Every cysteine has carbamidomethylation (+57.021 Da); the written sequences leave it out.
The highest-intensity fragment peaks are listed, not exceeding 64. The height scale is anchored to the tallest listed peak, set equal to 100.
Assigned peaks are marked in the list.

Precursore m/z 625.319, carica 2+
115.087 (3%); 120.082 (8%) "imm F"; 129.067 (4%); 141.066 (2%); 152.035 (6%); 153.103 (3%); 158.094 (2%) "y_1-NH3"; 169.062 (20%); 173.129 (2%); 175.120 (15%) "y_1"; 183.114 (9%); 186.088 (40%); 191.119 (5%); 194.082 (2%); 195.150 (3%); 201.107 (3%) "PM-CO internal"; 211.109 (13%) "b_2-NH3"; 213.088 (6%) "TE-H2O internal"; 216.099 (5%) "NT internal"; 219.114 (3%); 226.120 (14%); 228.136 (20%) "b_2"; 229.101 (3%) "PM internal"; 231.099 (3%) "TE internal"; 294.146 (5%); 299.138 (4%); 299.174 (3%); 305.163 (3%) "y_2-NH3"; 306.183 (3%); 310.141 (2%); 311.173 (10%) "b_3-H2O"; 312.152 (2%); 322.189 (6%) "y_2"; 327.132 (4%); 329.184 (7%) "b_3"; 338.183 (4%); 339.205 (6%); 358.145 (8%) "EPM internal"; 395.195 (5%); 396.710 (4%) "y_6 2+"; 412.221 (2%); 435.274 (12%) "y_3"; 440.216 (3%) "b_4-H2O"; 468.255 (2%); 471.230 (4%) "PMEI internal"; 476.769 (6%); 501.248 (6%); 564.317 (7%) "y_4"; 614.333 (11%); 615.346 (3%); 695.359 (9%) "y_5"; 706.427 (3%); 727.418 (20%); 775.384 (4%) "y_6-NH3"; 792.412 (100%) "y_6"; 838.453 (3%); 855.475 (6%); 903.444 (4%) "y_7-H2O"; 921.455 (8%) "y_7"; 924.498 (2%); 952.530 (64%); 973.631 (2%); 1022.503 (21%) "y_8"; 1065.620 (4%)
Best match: LNTEPMEIFR - 99%
Calculated mass: 1248.6173 Da | Explained intensity: 50% | Backbone bonds with an ion: 8 of 9 | Taxon: Homo sapiens | Observed mass: 1248.623 Da | Order not shown by the fragments: L1-N2
Likely also present: GQIPQILYYR (2+), giving b_2 186.088, b_3 299.174, y_2 338.183, y_3 501.248, y_4 614.333, y_5 727.418, y_6 855.475, y_7 952.530, y_8 1065.620

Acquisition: Sample from Homo sapiens. Note that fragmentation was by HCD.